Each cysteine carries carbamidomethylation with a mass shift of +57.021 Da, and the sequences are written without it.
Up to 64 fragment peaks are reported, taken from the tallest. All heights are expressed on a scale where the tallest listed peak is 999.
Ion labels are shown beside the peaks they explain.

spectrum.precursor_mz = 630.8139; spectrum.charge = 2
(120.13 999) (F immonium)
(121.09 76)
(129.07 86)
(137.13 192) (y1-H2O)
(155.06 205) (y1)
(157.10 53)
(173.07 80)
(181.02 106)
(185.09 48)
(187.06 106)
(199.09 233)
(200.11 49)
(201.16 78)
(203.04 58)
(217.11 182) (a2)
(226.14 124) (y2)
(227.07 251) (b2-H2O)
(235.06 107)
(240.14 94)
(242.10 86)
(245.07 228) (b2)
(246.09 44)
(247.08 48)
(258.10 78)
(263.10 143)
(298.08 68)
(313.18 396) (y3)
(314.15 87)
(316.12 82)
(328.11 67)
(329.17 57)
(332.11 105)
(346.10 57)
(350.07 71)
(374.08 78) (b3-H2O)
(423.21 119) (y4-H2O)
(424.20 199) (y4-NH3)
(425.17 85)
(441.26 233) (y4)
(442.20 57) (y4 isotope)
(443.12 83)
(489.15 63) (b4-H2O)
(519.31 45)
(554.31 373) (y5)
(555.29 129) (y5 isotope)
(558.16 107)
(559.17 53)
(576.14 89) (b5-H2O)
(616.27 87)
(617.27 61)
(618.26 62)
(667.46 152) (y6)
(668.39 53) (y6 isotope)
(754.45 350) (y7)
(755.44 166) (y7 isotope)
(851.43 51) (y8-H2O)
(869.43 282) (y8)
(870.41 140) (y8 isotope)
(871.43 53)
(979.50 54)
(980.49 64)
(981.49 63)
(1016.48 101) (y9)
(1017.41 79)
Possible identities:
1. EDFDSLLQSAK[Label:13C(6)15N(2)] - 99%
Mods: a heavy SILAC label on K11
Monoisotopic mass: 1259.6125 Da
Intensity explained: 63%
Backbone bonds with an ion: 9 of 10
Protein's organism: Homo sapiens
Observed mass: 1259.613 Da

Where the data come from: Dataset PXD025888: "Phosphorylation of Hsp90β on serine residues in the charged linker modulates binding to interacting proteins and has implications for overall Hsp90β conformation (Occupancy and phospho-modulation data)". Biological source: Homo sapiens. Run on Orbitrap Fusion. The fragment scans are low resolution (about ±0.5 m/z).